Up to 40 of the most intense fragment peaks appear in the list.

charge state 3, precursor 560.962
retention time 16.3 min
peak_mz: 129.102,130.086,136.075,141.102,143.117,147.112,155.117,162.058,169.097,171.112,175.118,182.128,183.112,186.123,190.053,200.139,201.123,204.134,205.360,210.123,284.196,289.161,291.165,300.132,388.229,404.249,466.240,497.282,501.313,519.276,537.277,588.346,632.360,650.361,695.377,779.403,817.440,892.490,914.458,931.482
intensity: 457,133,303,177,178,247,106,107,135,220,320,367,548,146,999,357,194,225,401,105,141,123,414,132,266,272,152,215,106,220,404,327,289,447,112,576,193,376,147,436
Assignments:
  175.118 y1 +R
  466.240 y3 +QY
  537.277 y4 +A
  650.361 y5 +L
  779.403 y6 +E
  892.490 y7 +L
  210.123 b2-18
  200.139 a2
  136.075 immonium Y
Leading candidate: QVAGTM[+15.9949]K[+57.0215]LELAQYR, 0.35; else something else, 0.65
Measured neutral mass: 1679.864 Da

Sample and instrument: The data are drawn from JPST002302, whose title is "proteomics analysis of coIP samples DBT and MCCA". Material from Mus musculus was analysed. The sample: genotype: wild type; treatment: IgG control pull-down. Digestion was done with trypsin. Instrument: Q Exactive; fragmentation: HCD.